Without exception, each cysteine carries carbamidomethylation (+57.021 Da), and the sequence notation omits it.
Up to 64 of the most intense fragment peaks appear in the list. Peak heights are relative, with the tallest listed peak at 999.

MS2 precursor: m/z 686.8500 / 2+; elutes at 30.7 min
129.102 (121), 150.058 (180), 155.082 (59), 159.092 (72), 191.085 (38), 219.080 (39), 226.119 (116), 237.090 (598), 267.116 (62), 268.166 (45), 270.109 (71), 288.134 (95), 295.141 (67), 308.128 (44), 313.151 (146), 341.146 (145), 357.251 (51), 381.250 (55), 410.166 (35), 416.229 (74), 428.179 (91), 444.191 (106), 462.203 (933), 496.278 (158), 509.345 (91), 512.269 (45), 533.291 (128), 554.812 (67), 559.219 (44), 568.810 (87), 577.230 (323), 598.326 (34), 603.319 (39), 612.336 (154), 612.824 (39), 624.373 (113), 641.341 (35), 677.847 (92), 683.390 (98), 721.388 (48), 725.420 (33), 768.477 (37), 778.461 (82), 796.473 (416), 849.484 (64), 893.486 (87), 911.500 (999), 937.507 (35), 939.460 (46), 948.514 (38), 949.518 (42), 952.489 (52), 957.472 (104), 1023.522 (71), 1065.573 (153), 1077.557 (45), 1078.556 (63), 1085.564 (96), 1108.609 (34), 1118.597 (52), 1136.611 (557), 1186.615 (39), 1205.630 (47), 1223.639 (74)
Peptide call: WTKPVAIDPGASM
Estimated confidence: 0.99
Molecular formula: C62H97N15O18S
Calculated mass: 1371.6857 Da
Precursor mass error: -0.2 ppm
Share of listed intensity explained: 81%
Backbone bonds with an ion: 9 of 12
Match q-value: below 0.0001
Protein match: Outer membrane protein assembly factor BamB (FEAC_29150, A0A0D8FPZ5)
Precursor neutral mass: 1371.685 Da
Order not shown by the fragments: P4-A6, P9-G10
Fragment matches:
150.058: y(1)
237.090: y(2)
308.128: y(3)
462.203: y(5)
577.230: y(6)
957.472: y(10)
1085.564: y(11)
1186.615: y(12)
288.134: b(2)
416.229: b(3)
683.390: b(6)
796.473: b(7)
911.500: b(8)
1065.573: b(10)
533.291: b(10) 2+
1136.611: b(11)
568.810: b(11) 2+
1223.639: b(12)
219.080: y(2)-H2O
444.191: y(5)-H2O
559.219: y(6)-H2O
939.460: y(10)-H2O
778.461: b(7)-H2O
893.486: b(8)-H2O
1118.597: b(11)-H2O
1205.630: b(12)-H2O
603.319: b(12)-H2O 2+
768.477: a(7)
1108.609: a(11)
677.847: parent-H2O 2+
155.082: PG internal
226.119: PGA internal
268.166: PVA internal
270.109: DPG internal
313.151: PGAS internal
341.146: DPGA internal
381.250: PVAI internal
496.278: PVAID internal
159.092: W immonium

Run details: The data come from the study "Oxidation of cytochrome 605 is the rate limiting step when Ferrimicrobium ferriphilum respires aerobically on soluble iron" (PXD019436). The sample derives from Ferrimicrobium acidiphilum DSM 19497. Sample conditions: strain: DSM 19497; material: cells. Digestion of the proteins employed trypsin. Instrument: Orbitrap Fusion (fragmentation by HCD).